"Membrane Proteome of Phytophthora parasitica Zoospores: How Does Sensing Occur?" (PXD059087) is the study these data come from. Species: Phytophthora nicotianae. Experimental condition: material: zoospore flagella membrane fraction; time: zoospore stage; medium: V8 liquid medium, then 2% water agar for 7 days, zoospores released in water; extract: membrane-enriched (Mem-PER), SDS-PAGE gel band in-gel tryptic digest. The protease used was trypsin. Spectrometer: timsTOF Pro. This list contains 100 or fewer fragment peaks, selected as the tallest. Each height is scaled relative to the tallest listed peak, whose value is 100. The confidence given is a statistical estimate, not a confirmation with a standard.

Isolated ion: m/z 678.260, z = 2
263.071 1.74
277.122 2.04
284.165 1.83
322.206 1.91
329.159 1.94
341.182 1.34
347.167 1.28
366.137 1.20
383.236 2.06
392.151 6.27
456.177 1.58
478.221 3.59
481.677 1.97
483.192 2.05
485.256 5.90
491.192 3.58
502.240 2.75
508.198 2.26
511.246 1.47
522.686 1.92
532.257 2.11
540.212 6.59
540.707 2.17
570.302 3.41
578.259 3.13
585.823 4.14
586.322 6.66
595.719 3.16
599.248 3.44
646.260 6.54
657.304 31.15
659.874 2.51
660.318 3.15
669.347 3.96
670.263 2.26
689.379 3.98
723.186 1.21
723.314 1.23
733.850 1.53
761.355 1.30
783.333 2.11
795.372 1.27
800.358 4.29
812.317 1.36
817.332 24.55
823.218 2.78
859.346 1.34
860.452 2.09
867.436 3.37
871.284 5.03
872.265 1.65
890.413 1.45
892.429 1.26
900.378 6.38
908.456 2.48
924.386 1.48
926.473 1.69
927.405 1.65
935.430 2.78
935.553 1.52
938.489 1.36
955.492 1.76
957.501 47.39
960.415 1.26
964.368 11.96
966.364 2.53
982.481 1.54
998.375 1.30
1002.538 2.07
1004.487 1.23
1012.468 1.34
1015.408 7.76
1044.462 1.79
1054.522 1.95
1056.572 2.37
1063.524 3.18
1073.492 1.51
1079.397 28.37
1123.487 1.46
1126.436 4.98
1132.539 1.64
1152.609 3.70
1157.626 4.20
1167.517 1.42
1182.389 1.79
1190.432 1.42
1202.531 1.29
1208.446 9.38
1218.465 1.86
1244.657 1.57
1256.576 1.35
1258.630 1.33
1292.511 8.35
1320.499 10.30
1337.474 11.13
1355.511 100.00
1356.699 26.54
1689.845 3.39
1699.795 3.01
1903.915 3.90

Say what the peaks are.
- 485.26: y3
- 657.30: y5
- 329.16: y5 2+
- 817.33: y6
- 964.37: y7
- 1079.40: y8
- 540.21: y8 2+
- 1208.45: y9
- 277.12: b2
- 392.15: b3
- 871.28: b7
- 900.38: y7-CH4SO
- 1015.41: y8-CH4SO
- 1190.43: y9-H2O
- 595.72: y9-H2O 2+
- 646.26: precursor-CH4SO 2+
- 1355.51: precursor
- 483.19: internal GDYF

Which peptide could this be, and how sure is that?
FEDM[Oxidation]C[Carbamidomethyl]GDYFR, probability 99%